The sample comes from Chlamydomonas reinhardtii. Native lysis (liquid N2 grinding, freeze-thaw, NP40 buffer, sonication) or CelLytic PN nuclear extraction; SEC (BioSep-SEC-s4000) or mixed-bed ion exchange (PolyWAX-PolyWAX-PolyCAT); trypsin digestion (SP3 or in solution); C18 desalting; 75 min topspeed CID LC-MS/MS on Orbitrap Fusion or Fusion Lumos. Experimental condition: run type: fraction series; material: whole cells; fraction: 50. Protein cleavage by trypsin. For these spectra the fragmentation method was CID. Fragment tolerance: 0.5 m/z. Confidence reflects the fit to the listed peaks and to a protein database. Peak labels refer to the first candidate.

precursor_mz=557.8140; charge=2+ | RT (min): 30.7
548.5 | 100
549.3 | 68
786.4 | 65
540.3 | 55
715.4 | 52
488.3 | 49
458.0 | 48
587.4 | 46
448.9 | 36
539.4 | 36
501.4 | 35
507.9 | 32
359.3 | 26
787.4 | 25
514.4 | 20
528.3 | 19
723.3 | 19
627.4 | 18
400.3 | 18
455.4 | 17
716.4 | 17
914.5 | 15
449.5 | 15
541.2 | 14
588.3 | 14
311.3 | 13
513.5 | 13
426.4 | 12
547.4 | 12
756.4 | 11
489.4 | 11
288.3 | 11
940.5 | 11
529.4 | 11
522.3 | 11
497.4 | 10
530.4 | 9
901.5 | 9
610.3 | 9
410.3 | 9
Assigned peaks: y2 288.3, y3 359.3, y4 488.3, y5 587.4, y6 715.4, y7 786.4, y8 914.5, y8^2 458.0, y9^2 501.4, b4 400.3, b5 528.3, b6 627.4, b7 756.4, b9 940.5, b3-H2O 311.3, b6-NH3 610.3, p-H2O^2 548.5, y4+i 489.4, y5+i 588.3, y6+i 716.4, y7+i 787.4
Matches:
- LSQAQVEALR - almost certain
Elemental formula: C47H83N15O16 | Calculated monoisotopic mass: 1113.6142 Da | Matched intensity: 60% | Backbone bonds with an ion: 9 of 9 | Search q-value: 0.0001 | Protein's organism: Chlamydomonas reinhardtii | Order not shown by the fragments: none